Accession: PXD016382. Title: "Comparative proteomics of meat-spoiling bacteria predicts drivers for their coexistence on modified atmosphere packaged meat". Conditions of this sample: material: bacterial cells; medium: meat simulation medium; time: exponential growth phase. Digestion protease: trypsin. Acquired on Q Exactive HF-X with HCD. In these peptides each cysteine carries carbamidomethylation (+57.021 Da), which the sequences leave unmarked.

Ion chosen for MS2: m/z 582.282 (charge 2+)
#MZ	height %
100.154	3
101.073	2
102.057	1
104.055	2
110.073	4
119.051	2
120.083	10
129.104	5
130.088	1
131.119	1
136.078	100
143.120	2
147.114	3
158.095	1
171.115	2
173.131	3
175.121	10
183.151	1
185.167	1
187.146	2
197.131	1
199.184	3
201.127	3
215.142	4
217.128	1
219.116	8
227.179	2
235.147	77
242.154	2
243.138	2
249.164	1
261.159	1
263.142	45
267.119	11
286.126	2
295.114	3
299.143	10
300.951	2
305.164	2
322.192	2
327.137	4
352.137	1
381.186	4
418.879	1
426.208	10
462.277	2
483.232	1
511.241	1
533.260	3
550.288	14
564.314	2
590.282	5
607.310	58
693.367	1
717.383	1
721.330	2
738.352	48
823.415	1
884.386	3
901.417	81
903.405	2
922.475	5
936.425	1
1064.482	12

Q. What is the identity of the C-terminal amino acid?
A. R, arginine.

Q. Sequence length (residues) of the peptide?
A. Residues: 9.

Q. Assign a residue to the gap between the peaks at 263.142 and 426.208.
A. Measured gap 163.066 versus residue mass 163.063: a match to tyrosine (Y).

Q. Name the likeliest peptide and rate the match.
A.
  VYYMGPMFR [almost certain]

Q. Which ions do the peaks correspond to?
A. 175.121 -> y1, 322.192 -> y2, 550.288 -> y4, 607.310 -> y5, 738.352 -> y6, 901.417 -> y7, 1064.482 -> y8, 263.142 -> b2, 426.208 -> b3, 158.095 -> y1-NH3, 305.164 -> y2-NH3, 533.260 -> y4-NH3, 590.282 -> y5-NH3, 721.330 -> y6-NH3, 884.386 -> y7-NH3, 235.147 -> a2, 267.119 -> YM-CO internal, 286.126 -> MGP internal, 295.114 -> YM internal, 299.143 -> YY-CO internal, 327.137 -> YY internal, 352.137 -> YMG internal, 104.055 -> imm M, 120.083 -> imm F, 136.078 -> imm Y

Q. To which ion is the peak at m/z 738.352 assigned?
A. What appears at m/z 738.352 is y6, namely the last 6 residues (MGPMFR), charge 1+.

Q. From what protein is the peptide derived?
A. Histidine--tRNA ligase (hisS, A0AAW8RCM8, Carnobacterium divergens), residues 106 to 114; number of other genes with the same peptide: 2.